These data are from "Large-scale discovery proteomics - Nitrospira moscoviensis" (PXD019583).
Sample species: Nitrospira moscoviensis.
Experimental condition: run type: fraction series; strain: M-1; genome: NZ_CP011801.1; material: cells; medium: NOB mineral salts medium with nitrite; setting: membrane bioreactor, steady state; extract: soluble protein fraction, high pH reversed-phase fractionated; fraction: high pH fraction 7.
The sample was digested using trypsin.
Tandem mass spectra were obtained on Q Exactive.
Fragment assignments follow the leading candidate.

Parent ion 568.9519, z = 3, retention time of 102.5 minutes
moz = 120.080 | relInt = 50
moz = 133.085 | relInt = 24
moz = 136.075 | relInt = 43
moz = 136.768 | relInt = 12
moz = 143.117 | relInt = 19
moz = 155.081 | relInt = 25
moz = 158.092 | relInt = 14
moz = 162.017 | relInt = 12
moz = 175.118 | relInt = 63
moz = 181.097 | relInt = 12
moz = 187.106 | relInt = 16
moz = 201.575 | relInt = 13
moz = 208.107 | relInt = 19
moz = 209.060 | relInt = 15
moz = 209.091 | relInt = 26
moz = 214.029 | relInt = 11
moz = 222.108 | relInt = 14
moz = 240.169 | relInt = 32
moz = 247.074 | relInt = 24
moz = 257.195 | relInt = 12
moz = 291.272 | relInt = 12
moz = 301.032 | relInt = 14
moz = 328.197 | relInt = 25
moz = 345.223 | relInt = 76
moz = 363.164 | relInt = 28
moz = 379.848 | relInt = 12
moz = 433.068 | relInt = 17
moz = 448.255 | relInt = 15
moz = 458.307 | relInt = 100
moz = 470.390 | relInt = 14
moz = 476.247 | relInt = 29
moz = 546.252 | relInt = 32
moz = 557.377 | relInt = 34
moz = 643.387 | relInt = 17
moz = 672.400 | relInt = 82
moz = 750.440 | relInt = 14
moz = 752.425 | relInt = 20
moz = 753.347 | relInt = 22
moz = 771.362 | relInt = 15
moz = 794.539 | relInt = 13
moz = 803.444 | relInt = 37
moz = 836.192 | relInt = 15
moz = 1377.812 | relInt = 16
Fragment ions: 175.12 = y1 +R | 345.22 = y3 +GL | 458.31 = y4 +L | 557.38 = y5 +V | 672.40 = y6 +D | 803.44 = y7 +M | 771.36 = b7 | 158.09 = y1-NH3 | 328.20 = y3-NH3 | 208.11 = b2-H2O | 209.09 = b2-NH3 | 363.16 = b4-NH3 | 476.25 = b5-NH3 | 753.35 = b7-H2O | 155.08 = PG internal | 247.07 = DM internal | 546.25 = PGLYD internal | 136.08 = Y immonium
Candidates:
  QPPGLYDMMDVLGLR | 99%
Mods: none
Share of listed intensity explained: 62%
Backbone bonds with an ion: 7 of 14
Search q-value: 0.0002
From protein: 4-hydroxy-tetrahydrodipicolinate reductase (dapB, A0A0K2G7A9)
Species: Nitrospira moscoviensis
Precursor neutral mass: 1703.834 Da